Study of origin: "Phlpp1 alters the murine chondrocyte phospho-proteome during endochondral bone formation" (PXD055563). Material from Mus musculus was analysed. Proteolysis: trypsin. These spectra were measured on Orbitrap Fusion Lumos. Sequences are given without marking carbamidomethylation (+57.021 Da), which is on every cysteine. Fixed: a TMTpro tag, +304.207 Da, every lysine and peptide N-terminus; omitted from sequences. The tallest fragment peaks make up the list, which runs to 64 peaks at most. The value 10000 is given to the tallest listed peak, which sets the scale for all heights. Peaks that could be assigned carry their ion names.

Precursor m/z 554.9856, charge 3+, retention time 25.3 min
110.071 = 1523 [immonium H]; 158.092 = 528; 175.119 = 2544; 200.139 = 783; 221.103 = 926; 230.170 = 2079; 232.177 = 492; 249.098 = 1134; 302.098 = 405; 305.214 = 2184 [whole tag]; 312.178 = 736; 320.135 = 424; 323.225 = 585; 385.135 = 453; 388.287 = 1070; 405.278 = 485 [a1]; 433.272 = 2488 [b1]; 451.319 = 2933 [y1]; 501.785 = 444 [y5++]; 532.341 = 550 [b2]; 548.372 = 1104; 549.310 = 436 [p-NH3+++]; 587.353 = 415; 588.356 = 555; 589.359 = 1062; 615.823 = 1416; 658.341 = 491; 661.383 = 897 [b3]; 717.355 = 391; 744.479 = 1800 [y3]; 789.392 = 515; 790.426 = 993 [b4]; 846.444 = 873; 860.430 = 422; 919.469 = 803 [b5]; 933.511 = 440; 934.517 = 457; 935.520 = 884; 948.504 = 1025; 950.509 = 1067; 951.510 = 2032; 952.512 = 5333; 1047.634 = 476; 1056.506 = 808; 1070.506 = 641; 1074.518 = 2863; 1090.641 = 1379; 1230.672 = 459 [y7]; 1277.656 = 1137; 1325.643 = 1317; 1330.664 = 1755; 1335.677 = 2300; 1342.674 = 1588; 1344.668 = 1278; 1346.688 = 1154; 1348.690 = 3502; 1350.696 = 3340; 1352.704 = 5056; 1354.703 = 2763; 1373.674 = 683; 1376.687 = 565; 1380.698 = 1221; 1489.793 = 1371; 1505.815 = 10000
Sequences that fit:
1. QVEEEHRK	confident, 99%
PTMs: only the fixed ones; Mass error: +0.2 ppm; Explained intensity: 17%; Protein's organism: Mus musculus; Measured neutral mass: 1661.935 Da; Residues whose order the peaks leave open: H6-R7